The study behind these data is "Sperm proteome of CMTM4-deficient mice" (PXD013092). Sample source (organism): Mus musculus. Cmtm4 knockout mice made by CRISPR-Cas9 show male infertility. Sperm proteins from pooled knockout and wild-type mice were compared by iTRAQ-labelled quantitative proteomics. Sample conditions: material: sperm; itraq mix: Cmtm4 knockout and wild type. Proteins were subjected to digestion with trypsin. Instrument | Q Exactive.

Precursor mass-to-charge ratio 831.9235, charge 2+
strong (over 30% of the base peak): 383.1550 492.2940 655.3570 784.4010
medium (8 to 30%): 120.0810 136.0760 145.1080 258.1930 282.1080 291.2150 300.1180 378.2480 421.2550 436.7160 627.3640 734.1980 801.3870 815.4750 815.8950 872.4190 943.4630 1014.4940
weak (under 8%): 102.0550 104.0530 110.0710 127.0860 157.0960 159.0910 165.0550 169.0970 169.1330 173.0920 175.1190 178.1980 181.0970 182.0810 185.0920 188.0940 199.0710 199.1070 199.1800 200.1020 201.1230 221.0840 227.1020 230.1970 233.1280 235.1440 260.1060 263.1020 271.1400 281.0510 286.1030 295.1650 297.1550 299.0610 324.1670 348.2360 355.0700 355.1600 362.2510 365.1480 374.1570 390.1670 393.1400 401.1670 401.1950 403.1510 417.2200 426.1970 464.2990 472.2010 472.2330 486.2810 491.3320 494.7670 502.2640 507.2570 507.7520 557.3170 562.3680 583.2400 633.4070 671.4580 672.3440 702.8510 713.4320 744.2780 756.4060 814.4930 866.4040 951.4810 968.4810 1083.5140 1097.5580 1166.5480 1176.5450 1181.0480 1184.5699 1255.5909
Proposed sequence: [iTRAQ4plex]-LYAYEPSDTALLY
Conf.: confident, 99%
Modified residues: an iTRAQ 4-plex tag on the N-terminus; Elemental formula: C76[13C]3H115N14[15N]O24; Monoisotopic mass: 1661.8310 Da; Precursor mass error: +0.8 ppm; Share of listed intensity explained: 47%; Organism: Mus musculus; Measured neutral mass: 1661.832 Da; Cleavage: one end was not made by the enzyme; Order not shown by the fragments: P6-S7
Matched peaks: immonium E at 102.0550 | immonium Y at 136.0760 | tag ion at 145.1080 | y1 at 182.0810 | a1 at 230.1970 | b1 at 258.1930 | int. PSD-H2O at 282.1080 | y2 at 295.1650 | int. PSD at 300.1180 | int. YEP at 390.1670 | int. PSDT at 401.1670 | b2 at 421.2550 | a3 at 464.2990 | int. PSDTA at 472.2010 | b3 at 492.2940 | a4 at 627.3640 | b4 at 655.3570 | a5 at 756.4060 | b5 at 784.4010 | b7 at 968.4810 | b8 at 1083.5140 | b9-H2O at 1166.5480 | b9 at 1184.5699 | b10 at 1255.5909